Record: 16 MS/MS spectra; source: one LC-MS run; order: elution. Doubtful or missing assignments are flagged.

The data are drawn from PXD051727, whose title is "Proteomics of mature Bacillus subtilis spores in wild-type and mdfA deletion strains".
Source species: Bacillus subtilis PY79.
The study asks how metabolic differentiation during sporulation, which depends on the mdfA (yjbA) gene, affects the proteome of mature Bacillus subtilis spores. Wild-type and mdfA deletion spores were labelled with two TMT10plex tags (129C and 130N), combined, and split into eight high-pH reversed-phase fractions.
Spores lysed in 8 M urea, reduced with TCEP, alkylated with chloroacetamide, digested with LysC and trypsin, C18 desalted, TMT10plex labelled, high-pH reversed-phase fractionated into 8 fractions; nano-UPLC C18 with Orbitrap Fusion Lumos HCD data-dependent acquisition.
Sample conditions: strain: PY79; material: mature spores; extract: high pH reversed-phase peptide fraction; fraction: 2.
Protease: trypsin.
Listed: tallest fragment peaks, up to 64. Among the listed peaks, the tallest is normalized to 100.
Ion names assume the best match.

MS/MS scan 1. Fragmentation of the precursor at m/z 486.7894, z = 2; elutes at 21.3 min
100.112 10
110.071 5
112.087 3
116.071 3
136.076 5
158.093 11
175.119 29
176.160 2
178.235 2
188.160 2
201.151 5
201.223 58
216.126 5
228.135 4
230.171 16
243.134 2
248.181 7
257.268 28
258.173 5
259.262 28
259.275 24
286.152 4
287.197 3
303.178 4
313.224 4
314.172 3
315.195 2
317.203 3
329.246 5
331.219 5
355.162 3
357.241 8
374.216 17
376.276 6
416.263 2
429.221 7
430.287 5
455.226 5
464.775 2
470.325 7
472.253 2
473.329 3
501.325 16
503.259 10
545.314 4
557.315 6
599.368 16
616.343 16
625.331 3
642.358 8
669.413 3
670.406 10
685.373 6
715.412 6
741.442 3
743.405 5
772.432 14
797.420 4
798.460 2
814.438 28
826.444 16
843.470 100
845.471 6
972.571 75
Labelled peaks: precursor 972.571, y1 175.119, b3 501.325, cleaved tag 230.171, y1-17 158.093, b2 430.287, y4-17 455.226, y2-18 286.152, b5 669.413, R-17 immonium 112.087, a3 473.329, b1 317.203, b6 798.460, y4 472.253
Putative IDs: {"(tmt)-SLAPAER": "45%", "(tmt)-SIAPAER": "25%"}

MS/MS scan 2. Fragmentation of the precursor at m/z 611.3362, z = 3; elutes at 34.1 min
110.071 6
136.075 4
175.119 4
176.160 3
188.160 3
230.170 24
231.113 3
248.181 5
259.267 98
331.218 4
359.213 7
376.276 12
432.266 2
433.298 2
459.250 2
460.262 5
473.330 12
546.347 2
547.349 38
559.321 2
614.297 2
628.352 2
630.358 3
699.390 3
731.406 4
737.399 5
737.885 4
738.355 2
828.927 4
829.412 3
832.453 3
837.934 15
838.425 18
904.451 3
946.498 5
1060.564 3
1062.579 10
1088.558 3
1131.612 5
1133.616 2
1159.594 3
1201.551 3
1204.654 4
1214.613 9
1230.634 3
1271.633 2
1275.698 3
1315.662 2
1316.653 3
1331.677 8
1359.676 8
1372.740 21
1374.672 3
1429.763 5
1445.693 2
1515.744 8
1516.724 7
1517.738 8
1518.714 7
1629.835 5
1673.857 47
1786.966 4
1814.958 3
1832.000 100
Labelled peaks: no ion series assigned
Putative IDs: unassigned

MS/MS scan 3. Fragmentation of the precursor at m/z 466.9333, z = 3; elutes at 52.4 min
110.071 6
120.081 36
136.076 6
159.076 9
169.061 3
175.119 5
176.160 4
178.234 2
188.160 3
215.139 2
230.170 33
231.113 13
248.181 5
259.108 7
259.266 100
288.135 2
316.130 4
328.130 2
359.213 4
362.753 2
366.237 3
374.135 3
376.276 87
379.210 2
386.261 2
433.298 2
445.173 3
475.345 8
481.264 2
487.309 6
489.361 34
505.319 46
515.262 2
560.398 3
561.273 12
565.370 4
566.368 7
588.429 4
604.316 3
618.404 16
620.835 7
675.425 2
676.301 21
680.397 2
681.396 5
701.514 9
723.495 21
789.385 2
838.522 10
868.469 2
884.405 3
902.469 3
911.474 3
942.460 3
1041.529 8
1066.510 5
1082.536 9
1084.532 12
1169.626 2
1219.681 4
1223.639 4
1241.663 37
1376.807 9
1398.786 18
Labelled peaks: y1 376.276, cleaved tag 230.170, precursor 1398.786, b3 561.273, y5 838.522, y4 701.514, y2 475.345, b1 359.213, y3 588.429
Putative IDs: {"(tmt)-ESDDLLVK(tmt) with a sodium ion in place of a proton (+21.982 Da); the site is not settled": "90%"}

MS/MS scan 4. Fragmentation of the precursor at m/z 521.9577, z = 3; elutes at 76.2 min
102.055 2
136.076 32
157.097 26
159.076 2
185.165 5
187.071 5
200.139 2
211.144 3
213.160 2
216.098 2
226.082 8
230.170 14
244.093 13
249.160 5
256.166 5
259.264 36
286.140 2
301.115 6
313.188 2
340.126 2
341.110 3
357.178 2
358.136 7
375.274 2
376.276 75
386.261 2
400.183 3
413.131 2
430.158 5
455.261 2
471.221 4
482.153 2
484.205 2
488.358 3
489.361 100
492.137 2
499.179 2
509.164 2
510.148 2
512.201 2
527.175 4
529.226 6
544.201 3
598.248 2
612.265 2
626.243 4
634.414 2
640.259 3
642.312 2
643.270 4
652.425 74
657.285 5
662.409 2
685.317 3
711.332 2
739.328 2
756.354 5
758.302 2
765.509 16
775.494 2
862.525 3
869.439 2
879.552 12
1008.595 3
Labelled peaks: y2 489.361, y1 376.276, y3 652.425, Y immonium 136.076, y4 765.509, cleaved tag 230.170, y5 879.552, y5-17 862.525, E immonium 102.055, y3-18 634.414
Putative IDs: {"(tmt)-YEC(cam)NIYLK(tmt) with an M+3 precursor": "98%"}
Modified residues: a TMT 6/10/11-plex tag on the N-terminus, carbamidomethylation on C3 and a TMT 6/10/11-plex tag on K8
Molecular formula: C66[13C]8H115N13[15N]2O19S
Monoisotopic mass: 1559.8423 Da
Matched intensity: 59%
Cleavages seen: 5 of 7

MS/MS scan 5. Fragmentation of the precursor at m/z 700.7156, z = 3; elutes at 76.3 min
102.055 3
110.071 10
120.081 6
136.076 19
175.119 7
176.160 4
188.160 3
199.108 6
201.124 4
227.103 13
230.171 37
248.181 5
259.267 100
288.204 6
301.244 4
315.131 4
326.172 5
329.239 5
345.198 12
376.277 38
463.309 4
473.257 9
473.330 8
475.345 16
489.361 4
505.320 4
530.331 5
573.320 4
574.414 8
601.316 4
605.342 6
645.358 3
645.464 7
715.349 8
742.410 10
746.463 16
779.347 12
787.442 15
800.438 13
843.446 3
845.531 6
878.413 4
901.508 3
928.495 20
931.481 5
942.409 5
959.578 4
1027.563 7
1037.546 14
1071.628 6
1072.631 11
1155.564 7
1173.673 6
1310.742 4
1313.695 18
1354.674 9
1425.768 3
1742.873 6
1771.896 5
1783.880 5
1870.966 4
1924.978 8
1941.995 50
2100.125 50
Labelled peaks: precursor 2100.125, y1 376.277, cleaved tag 230.171, Y immonium 136.076, y10 1313.695, y5 746.463, b5 787.442, y8 1037.546, b10 1354.674, y14 1771.896, b1 329.239, y2 489.361, a1 301.244, E immonium 102.055
Putative IDs: {"(tmt)-VETLDYLPGDEAGIK(tmt) and a sodium ion in place of a proton (+21.982 Da), position not fixed by the fragments": "40%"}

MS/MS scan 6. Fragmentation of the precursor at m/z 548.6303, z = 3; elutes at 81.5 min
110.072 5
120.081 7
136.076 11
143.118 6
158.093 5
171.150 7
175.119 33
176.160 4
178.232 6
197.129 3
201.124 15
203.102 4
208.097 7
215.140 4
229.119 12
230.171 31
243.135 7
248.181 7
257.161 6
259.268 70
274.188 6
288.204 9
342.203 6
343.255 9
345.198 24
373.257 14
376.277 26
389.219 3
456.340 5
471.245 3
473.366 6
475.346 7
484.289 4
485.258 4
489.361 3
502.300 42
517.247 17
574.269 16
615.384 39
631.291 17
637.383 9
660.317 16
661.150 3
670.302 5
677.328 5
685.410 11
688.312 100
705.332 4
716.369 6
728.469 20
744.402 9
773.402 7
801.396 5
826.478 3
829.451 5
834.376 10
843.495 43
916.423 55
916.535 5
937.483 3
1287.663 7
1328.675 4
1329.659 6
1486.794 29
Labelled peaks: b6 688.312, b8 916.423, y7 843.495, y4 502.300, y5 615.384, y1 175.119, cleaved tag 230.171, b1 345.198, y6 728.469, b3 517.247, b5 631.291, b4 574.269, a6 660.317, int ID-28 201.124, y3 373.257, int ID 229.119, a7 773.402, int LE 243.135, y2-17 257.161, int IDL 342.203, y2 274.188, b7 801.396, y1-17 158.093, b6-18 670.302, y4-18 484.289, int LE-28 215.140, int DLLE 471.245
Putative IDs: {"(tmt)-N(deam)GDGGGIDLLEVVR": "99%"}
Modified residues: a TMT 6/10/11-plex tag on the N-terminus and deamidation on N1
Molecular formula: C67[13C]4H119N18[15N]O25
Monoisotopic mass: 1642.8729 Da
Matched intensity: 62%
Cleavages seen: 12 of 13

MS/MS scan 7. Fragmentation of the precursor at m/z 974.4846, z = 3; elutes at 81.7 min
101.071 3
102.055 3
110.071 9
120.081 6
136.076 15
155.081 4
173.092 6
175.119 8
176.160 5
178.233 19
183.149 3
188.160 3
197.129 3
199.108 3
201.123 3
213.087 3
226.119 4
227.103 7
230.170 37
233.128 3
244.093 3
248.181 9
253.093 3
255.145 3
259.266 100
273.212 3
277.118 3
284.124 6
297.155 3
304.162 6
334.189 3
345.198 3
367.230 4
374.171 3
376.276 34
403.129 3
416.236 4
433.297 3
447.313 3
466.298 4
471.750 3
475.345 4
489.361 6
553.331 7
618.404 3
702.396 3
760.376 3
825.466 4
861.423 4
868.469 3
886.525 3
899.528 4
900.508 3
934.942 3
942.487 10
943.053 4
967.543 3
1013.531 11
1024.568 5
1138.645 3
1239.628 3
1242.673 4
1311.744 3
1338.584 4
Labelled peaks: cleaved tag 230.170, Y immonium 136.076, b7 1013.531, b6 942.487, H immonium 110.071, y1 175.119, b3 553.331, F immonium 120.081, b2 466.298, b1 367.230, y11 1242.673, b6(2+) 471.750, Q immonium 101.071, y2-17 255.145, y8 900.508, E immonium 102.055, b9 1239.628
Putative IDs: {"(tmt)-HVSPYEAPEFEYQDVDVSLITPR with an M+1 precursor": "70%", "(tmt)-HVSPYEAPEFEYQ(deam)DVDVSLITPR": "10%"}

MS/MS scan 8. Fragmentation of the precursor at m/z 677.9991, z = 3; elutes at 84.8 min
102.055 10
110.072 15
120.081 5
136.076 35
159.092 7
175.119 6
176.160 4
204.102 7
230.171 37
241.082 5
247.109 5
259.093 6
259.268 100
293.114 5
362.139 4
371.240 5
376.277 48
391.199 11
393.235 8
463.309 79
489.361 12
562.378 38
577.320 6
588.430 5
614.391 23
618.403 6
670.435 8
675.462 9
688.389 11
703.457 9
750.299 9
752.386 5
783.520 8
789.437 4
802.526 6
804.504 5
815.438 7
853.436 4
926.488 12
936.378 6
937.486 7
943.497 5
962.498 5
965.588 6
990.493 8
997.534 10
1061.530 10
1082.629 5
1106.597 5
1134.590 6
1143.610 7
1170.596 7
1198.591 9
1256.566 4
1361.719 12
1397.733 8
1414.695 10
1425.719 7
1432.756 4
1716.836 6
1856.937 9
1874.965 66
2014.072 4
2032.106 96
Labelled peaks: y2 463.309, y1 376.277, y3 562.378, cleaved tag 230.171, Y immonium 136.076, E immonium 102.055, b7 750.299, y4 675.462, W immonium 159.092, b8 936.378, y5 804.504, int M(ox)VD 362.139
Putative IDs: {"TSAEM(ox)VDWYEELVSK(tmt)": "98%"}
Modified residues: oxidation on M5 and a TMT 6/10/11-plex tag on K15
Molecular formula: C87[13C]4H139N18[15N]O31S
Monoisotopic mass: 2030.9710 Da
Matched intensity: 31%
Cleavages seen: 7 of 14

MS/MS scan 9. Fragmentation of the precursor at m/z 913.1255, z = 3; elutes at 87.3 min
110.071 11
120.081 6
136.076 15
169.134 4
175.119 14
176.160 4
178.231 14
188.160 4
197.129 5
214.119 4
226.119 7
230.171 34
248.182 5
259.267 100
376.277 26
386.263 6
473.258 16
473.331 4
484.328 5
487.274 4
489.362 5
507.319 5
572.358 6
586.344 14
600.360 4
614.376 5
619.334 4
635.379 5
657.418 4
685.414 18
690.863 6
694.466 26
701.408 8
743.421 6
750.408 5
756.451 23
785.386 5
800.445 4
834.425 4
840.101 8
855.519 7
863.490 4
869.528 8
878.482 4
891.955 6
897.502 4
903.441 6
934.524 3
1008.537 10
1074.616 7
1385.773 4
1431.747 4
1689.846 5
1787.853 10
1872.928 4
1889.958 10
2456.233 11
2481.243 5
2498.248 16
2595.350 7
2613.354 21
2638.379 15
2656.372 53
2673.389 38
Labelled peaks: cleaved tag 230.171, Y immonium 136.076, y1 175.119, b13-17 1787.853, y8-64 869.528, b2 386.263, F immonium 120.081, y5 572.358, b12 1689.846, b6 878.482, b10 1431.747
Putative IDs: {"(tmt)-GVIYSEFIDREEDIM(ox)TGIVQR plus a sodium ion in place of a proton (+21.982 Da), site not determined": "40%"}

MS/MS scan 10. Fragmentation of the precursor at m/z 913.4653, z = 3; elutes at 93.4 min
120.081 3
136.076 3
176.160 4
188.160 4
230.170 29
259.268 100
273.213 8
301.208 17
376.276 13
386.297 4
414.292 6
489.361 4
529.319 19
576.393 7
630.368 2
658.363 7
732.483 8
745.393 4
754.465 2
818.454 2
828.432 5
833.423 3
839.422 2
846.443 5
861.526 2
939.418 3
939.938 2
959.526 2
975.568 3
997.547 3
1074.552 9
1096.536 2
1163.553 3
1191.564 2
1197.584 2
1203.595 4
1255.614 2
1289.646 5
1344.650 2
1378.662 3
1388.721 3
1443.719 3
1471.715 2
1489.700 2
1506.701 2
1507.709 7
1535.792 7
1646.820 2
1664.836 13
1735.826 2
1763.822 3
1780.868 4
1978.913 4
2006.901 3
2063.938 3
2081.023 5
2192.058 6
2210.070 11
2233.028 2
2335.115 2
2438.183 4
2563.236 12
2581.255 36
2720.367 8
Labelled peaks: cleaved tag 230.170, b3 529.319, b1 301.208, y1 376.276, y12 1664.836, y17 2210.070, b8 1074.552, a1 273.213, y5 732.483, y3 576.393, b4 658.363, y11 1535.792, b2 414.292, y17-18 2192.058, b6-18 828.432, y9 1289.646, y16 2081.023, b6 846.443, b5 745.393, a15 1978.913, y2 489.361, b9 1203.595, y19 2438.183, a2 386.297, b15 2006.901, b16 2063.938, b13 1763.822, Y immonium 136.076, y10 1388.721, y7 975.568, F immonium 120.081, y12-18 1646.820, y17-18(2+) 1096.536, a4 630.368, a13 1735.826, b7 959.526, y6 861.526
Putative IDs: {"(tmt)-AIDESTIDEFVYENEGVSLK(tmt) with a sodium ion in place of a proton (+21.982 Da); the site is not settled": "90%"}

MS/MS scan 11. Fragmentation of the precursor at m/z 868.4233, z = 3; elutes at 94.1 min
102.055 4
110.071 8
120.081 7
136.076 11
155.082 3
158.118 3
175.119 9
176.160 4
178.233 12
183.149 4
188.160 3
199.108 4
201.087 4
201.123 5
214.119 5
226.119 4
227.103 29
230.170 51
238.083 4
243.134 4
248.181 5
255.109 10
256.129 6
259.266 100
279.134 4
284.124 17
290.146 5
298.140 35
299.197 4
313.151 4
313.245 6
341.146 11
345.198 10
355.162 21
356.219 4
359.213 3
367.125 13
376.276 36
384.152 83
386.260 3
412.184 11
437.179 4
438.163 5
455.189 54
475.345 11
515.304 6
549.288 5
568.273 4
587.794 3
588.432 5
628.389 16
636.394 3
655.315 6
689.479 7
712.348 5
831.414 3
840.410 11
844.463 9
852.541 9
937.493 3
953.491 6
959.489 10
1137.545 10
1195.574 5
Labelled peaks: no ion series assigned
Putative IDs: none found

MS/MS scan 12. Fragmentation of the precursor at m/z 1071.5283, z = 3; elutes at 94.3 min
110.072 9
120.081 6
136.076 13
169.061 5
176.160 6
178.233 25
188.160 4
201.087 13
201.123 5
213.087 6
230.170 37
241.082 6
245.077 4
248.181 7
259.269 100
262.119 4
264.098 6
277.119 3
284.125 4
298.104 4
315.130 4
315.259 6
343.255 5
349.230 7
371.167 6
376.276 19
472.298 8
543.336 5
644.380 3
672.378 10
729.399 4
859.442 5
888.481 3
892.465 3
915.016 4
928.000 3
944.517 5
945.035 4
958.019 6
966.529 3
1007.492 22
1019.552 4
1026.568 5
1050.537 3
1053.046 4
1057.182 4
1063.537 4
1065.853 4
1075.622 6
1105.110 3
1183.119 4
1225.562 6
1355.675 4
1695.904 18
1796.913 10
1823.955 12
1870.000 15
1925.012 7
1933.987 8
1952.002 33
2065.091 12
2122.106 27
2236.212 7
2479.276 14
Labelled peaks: cleaved tag 230.170, b7 1007.492, b10 1695.904, y2-18 201.087, Y immonium 136.076, b11 1823.955, b4 672.378, b2 472.298, b15 2236.212, b8 1225.562, a1 315.259, b1 343.255, b3 543.336, int GQE 315.130, b5 729.399, b19(2+) 1355.675, b16(2+) 1183.119, precursor-17(3+) 1065.853, b14-18(2+) 1053.046, b6 892.465, a4 644.380
Putative IDs: {"(tmt)-LEAEGYDW(diox)IK(tmt)QELGIEDETVGQEA": "90%"}
Modified residues: a TMT 6/10/11-plex tag on the N-terminus, dioxidation on W8 and a TMT 6/10/11-plex tag on K10
Molecular formula: C135[13C]8H220N30[15N]2O51
Monoisotopic mass: 3211.5814 Da
Matched intensity: 31%
Cleavages seen: 13 of 23

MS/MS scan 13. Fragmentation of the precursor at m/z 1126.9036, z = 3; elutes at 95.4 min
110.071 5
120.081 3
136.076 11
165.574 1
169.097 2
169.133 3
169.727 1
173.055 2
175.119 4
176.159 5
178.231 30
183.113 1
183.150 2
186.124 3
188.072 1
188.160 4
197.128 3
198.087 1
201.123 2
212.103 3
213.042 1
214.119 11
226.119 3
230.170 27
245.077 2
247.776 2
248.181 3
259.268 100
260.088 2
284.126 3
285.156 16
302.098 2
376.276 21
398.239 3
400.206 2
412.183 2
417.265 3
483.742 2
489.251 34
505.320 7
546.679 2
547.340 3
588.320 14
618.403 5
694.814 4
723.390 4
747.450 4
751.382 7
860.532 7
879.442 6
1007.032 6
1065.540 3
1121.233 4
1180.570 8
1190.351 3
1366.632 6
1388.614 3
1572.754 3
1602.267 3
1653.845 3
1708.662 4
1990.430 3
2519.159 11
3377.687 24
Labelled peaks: b3 489.251, cleaved tag 230.170, y1 376.276, b4 588.320, Y immonium 136.076, b22 2519.159, b9 1180.570, b5 751.382, y5 860.532, y2 505.320, b6 879.442, b11 1366.632, y16(2+) 1007.032, y3 618.403, a5 723.390, y4 747.450, precursor-17(3+) 1121.233, b8 1065.540, y12 1572.754, int DAD 302.098
Putative IDs: {"(tmt)-SGDVYQSVDADLITLSSSGQEDIEIEK(tmt) and a sodium ion in place of a proton (+21.982 Da), position not fixed by the fragments": "90%"}

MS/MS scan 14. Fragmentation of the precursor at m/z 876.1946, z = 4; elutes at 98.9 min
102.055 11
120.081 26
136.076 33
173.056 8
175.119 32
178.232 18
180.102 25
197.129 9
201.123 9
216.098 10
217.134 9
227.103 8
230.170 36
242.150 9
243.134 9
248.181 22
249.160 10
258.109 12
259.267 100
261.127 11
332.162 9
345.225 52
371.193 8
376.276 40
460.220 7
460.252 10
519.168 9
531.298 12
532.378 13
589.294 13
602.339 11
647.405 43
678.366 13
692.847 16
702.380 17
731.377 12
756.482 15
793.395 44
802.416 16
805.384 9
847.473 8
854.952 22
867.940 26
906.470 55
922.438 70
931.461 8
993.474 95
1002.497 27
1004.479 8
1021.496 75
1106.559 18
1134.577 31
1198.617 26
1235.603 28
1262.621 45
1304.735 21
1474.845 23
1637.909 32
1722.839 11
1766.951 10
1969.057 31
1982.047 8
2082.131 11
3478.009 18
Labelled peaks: y9 1021.496, y8 906.470, y3 345.225, b9 1262.621, y25(4+) 793.395, cleaved tag 230.170, Y immonium 136.076, y1 175.119, y10 1134.577, b9-64 1198.617, F immonium 120.081, y6 702.380, y5 589.294, int EK(tmt)ED 731.377, int K(tmt)ED 602.339, E immonium 102.055, b2 261.127, y4 460.252, b3 332.162, b2-64 197.129, int LQE 371.193, int PFSQ 460.220
Putative IDs: {"LM(ox)AEAEK(tmt)EDPFSQLYLQEIDGFIEDGLR": "90%"}
Modified residues: oxidation on M2 and a TMT 6/10/11-plex tag on K7
Molecular formula: C153[13C]4H242N35[15N]O52S
Monoisotopic mass: 3500.7224 Da
Matched intensity: 39%
Cleavages seen: 11 of 27

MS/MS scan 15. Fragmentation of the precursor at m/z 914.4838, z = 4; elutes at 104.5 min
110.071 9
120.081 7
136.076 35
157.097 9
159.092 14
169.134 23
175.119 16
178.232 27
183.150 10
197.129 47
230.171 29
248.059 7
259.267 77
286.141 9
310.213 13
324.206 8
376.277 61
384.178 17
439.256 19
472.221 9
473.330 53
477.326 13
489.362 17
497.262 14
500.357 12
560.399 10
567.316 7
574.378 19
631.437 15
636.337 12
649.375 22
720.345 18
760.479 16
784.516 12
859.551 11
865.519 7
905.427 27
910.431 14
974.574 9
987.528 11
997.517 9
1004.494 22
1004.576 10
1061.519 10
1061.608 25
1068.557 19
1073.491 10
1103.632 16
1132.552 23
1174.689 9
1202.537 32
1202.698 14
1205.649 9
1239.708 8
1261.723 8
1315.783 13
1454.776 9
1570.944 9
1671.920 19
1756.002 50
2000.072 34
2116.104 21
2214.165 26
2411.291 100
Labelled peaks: y16 1756.002, y18 2000.072, cleaved tag 230.171, b5 905.427, y20 2214.165, b8 1132.552, b6 1004.494, b8-64 1068.557, b3 720.345, y1 175.119, int IPV 310.213, y4 500.357, b7 1061.519, b7-64 997.517, y22(2+) 1205.649, y11-17 1239.708
Putative IDs: {"(tmt)-M(ox)K(succ)DANVGAIPVVDEDGETLVGIVTDRDLVLR": "40%"}

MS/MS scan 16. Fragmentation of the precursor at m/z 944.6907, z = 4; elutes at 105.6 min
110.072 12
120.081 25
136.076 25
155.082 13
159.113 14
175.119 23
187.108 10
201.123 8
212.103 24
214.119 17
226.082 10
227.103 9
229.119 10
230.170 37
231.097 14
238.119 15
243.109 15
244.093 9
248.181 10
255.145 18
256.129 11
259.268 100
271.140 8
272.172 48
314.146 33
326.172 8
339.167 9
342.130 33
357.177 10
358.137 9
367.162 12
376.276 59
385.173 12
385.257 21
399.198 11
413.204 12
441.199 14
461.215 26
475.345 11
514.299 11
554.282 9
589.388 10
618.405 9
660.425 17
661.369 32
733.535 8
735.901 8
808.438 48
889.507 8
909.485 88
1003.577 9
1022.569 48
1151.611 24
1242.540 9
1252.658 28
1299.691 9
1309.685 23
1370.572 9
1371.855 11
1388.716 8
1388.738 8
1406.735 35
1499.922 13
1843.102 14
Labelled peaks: y7 909.485, y2 272.172, y8 1022.569, y6 808.438, cleaved tag 230.170, y12 1406.735, int DEP 342.130, y5 661.369, y10 1252.658, F immonium 120.081, Y immonium 136.076, int NP 212.103, y9 1151.611, y1 175.119, y11 1309.685, y3 385.257, y2-17 255.145, int PGT-18 238.119, int TE 231.097, int PG 155.082, int PGTE 385.173, H immonium 110.072, int PGT 256.129, y4 514.299, int EV 229.119, int QD 244.093, int EP 227.103, int EV-28 201.123, y12-18 1388.716
Putative IDs: {"(tmt)-NQDEPTM(ox)YHLFYGDEVANPGTELTFFEIPR": "90%"}
Modified residues: a TMT 6/10/11-plex tag on the N-terminus and oxidation on M7
Molecular formula: C168[13C]4H248N39[15N]O54S
Monoisotopic mass: 3774.7715 Da
Matched intensity: 56%
Cleavages seen: 12 of 29